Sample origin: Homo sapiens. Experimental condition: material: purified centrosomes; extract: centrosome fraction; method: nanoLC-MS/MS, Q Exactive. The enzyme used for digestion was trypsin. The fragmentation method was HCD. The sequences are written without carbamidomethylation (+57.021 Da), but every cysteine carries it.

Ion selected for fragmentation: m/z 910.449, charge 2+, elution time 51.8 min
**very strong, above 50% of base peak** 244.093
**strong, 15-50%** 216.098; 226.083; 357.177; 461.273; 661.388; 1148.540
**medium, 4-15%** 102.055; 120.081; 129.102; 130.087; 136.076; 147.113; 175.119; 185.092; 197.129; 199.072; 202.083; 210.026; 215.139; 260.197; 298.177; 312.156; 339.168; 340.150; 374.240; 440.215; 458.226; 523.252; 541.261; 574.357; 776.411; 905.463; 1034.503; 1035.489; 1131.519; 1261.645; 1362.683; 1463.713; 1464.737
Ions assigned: b2 244.093; b3 357.177; a2 216.098; y4 461.273; b2-H2O 226.083; y10 1148.540; y6 661.388; y13 1463.713; y1-H2O 129.102; y8 905.463; y12 1362.683; internal IT 215.139; y9 1034.503; y7 776.411; b4 458.226; y1 147.113; y3 374.240; b4-H2O 440.215; y2 260.197; b5-H2O 541.261; y1-NH3 130.087; y10-NH3 1131.519; b3-NH3 340.150; internal SN 202.083; imm. E 102.055; internal IT-H2O 197.129; y5 574.357; b3-H2O 339.168
Candidates:
1. NEITTLNEEDSISNLK [almost certain]
Modifications: none
Molecular formula: C75H126N20O32
Calculated monoisotopic mass: 1818.8847 Da
Bond coverage: 13 of 15
Species: Homo sapiens
Neutral mass: 1818.883 Da
Order taken from the database: N1-E2, T5-L6